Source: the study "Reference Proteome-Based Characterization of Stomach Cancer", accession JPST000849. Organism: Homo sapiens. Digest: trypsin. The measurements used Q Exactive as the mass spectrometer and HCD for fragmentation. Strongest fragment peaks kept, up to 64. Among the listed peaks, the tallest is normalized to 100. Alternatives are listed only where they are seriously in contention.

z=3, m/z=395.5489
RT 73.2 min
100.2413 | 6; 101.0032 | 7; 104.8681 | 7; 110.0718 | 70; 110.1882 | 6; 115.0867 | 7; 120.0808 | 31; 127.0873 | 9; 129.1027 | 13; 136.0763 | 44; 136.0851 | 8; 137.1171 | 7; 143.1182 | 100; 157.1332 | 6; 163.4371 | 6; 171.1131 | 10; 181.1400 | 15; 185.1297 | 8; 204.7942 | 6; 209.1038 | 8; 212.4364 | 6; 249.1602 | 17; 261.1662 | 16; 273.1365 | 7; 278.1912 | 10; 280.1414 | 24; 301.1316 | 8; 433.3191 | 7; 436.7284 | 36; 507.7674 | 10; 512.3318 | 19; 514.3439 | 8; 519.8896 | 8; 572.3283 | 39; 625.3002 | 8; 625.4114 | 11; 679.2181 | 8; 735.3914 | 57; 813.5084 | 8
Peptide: GLAAHYFFPR(+6)
Certainty: firm
Close rivals: none close
PTMs: a heavy SILAC label on R10; Molecular formula: C52[13C]6H79N15O12; Monoisotopic mass: 1183.6234 Da; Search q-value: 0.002; Protein: AP-3 complex subunit beta-1 (AP3B1, O00203); Protein's organism: Homo sapiens; Measured neutral mass: 1183.625 Da; Residues the ladder does not order: G1-L2
Peak labels: {"y1": 181.1400, "y2": 278.1912, "y4": 572.3283, "y5": 735.3914, "y6(2+)": 436.7284, "y8(2+)": 507.7674, "b2": 171.1131, "y2-17": 261.1662, "a2": 143.1182, "LA-28 internal": 157.1332, "LA internal": 185.1297, "AH internal": 209.1038, "HY-28 internal": 273.1365, "AAH internal": 280.1414, "HY internal": 301.1316, "imm H": 110.0718, "imm F": 120.0808, "imm Y": 136.0763}